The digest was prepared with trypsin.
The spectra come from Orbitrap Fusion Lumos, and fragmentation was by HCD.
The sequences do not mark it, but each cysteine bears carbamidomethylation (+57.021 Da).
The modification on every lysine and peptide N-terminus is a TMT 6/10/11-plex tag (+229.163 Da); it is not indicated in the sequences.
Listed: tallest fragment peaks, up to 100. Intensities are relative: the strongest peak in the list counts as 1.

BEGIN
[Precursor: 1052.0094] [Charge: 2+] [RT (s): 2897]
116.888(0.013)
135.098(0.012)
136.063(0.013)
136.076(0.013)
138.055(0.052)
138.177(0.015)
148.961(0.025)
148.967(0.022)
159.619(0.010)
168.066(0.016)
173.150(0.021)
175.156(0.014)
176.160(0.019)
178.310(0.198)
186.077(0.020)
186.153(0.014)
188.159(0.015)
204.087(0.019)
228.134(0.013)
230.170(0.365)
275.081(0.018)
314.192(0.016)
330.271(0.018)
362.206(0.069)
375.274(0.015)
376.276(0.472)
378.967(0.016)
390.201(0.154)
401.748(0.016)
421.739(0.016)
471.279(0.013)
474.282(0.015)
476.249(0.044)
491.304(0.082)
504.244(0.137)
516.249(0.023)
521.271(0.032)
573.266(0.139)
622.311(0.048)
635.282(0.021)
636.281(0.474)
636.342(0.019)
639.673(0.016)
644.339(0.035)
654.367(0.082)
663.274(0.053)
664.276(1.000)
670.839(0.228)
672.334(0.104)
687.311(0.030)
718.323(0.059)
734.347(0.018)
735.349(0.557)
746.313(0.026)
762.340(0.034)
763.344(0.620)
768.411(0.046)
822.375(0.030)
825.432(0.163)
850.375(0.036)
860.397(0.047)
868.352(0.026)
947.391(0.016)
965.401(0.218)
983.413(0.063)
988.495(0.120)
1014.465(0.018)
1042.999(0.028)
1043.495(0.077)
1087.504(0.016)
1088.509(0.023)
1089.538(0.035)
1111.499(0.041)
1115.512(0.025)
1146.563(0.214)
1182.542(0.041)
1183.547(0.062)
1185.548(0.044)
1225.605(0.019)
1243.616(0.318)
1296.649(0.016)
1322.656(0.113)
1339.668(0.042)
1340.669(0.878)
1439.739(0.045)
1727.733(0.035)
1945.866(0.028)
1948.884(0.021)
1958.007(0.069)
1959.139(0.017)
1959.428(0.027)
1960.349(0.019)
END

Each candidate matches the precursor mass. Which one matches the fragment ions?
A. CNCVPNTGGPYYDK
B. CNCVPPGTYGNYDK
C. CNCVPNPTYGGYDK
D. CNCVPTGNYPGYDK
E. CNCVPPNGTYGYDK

CNCVPPGTYGNYDK, labeled B.

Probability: 0.99
Assigned peaks: 664.28 b(3) | 1340.67 y(10) | 763.34 b(4) | 735.35 a(4) | 636.28 a(3) | 376.28 y(1) | 230.17 whole tag | 1243.62 y(9) | 670.84 y(10)(2+) | 1146.56 y(8) | 825.43 y(5) | 390.20 b(1) | 573.27 internal PPGTYG | 504.24 b(2) | 988.50 y(6) | 1322.66 y(10)-H2O | 491.30 y(2) | 654.37 y(3) | 1043.50 precursor-NH3(2+) | 362.21 a(1) | 622.31 y(9)(2+) | 860.40 b(5) | 768.41 y(4) | 1439.74 y(11) | 476.25 a(2) | 1089.54 y(7) | 1727.73 b(13) | 1043.00 precursor-H2O(2+) | 746.31 b(4)-NH3 | 1115.51 b(8) | 516.25 internal PPGTY | 1225.61 y(9)-H2O | 275.08 internal NC | 1014.47 b(7) | 136.08 Imm-Y